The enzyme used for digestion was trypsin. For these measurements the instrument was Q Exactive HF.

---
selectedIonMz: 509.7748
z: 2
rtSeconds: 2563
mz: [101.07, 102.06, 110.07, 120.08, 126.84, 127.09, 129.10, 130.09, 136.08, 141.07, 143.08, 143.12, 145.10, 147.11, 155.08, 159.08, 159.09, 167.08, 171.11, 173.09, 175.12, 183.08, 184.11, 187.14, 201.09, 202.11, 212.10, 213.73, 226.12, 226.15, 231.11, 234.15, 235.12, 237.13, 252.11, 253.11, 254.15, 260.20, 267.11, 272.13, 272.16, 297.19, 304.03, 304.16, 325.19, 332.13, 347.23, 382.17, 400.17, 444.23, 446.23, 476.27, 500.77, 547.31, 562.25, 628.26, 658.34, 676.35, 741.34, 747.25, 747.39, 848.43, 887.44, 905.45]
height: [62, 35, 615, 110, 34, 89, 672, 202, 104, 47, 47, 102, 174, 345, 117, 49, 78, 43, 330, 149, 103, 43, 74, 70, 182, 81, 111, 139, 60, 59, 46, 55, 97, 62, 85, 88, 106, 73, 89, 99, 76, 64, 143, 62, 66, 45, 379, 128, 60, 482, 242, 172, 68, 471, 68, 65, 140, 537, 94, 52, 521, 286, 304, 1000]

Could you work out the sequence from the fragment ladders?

For the precursor at m/z 509.7748 in charge state 2+, the neutral mass is 1017.535 Da.

y series from the C-terminal end, starting value H2O + H+ (19.018):
y1 147.11: +128.09 = K
y2 260.20: +113.09 = L/I
y3 347.23: +87.03 = S
y4 476.27: +129.04 = E
y5 547.31: +71.04 = A
y6 676.35: +129.04 = E
y7 747.39: +71.04 = A
y8 848.43: +101.04 = T
y9 905.45: +57.02 = G
From the last y ion up to MH+: 113.09 = L/I

b-ion ladder, read starting at the N-terminus, from a single proton (1.007):
b2 171.11: +170.10 = maybe A + V, or G + L/I; order not shown
b3 272.16: +101.05 = T

The matching peptide is IGTAEAESLK; 1017.534 Da is its calculated mass. Note that the steps do not separate L from I.

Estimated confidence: 99%
Annotated peaks: 905.45 -> y9; 129.10 -> y1-H2O; 676.35 -> y6; 747.39 -> y7; 444.23 -> y9-H2O²⁺; 547.31 -> y5; 347.23 -> y3; 147.11 -> y1; 171.11 -> b2; 887.44 -> y9-H2O; 848.43 -> y8; 130.09 -> y1-NH3; 201.09 -> internal AE; 145.10 -> internal TA-CO; 476.27 -> y4; 173.09 -> internal TA; 658.34 -> y6-H2O; 155.08 -> internal TA-H2O; 254.15 -> b3-H2O; 143.12 -> a2; 272.13 -> internal AEA; 741.34 -> b8-H2O; 272.16 -> b3; 260.20 -> y2; 500.77 -> p-H2O²⁺; 325.19 -> b4-H2O; 159.08 -> internal GT; 141.07 -> internal GT-H2O; 183.08 -> internal AE-H2O; 102.06 -> E immonium